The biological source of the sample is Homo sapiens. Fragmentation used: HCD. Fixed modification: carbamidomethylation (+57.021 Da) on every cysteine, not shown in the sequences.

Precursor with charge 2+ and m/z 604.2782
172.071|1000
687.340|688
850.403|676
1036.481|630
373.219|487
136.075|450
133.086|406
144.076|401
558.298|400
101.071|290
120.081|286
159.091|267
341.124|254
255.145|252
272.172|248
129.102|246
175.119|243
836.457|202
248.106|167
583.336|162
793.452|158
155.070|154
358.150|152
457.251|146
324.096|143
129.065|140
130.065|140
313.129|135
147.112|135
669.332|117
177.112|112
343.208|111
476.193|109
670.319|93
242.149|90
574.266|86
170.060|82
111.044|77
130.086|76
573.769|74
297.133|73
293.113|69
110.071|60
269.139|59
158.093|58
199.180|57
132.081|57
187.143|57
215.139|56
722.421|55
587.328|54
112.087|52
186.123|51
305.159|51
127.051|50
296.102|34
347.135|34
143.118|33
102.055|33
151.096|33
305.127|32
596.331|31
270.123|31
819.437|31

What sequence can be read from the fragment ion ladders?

Precursor record: m/z 604.2782 | charge 2+ | neutral mass 1206.542 Da.

y series read C-terminus first; origin at water plus a proton (19.018):
y1 175.119: +156.101 = R
y2 272.172: +97.053 = P
y3 343.208: +71.036 = A
y4 457.251: +114.043 = N
y5 558.298: +101.047 = T
y6 687.340: +129.042 = E
y7 850.403: +163.063 = Y
y8 1036.481: +186.078 = W
Taking the last y ion from MH+ leaves 171.07 = a gap that could be G + N

Starting from a proton (1.007), the b series reads from the N-terminus:
b(n) 172.071: +171.064 = a gap that could be G + N
b(n) 358.150: +186.079 = W

So far the sequence reads <171.064>WYETNAPR, with masses in place of the unread parts.

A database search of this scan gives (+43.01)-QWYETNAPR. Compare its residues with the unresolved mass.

171.064 Da is (+43.01)-Q, whose residues add up to 171.064.
The peptide's calculated mass is 1206.542 Da.

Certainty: 99%
Interpreted peaks: 101.07 imm Q, 102.06 imm E, 112.09 imm R-NH3, 136.08 imm Y, 144.08 a1, 158.09 y1-NH3, 159.09 imm W, 172.07 b1, 175.12 y1, 255.15 y2-NH3, 272.17 y2, 293.11 internal-YE, 341.12 b2-NH3, 343.21 y3, 358.15 b2, 457.25 y4, 558.30 y5, 669.33 y6-H2O, 670.32 y6-NH3, 687.34 y6, 850.40 y7, 1036.48 y8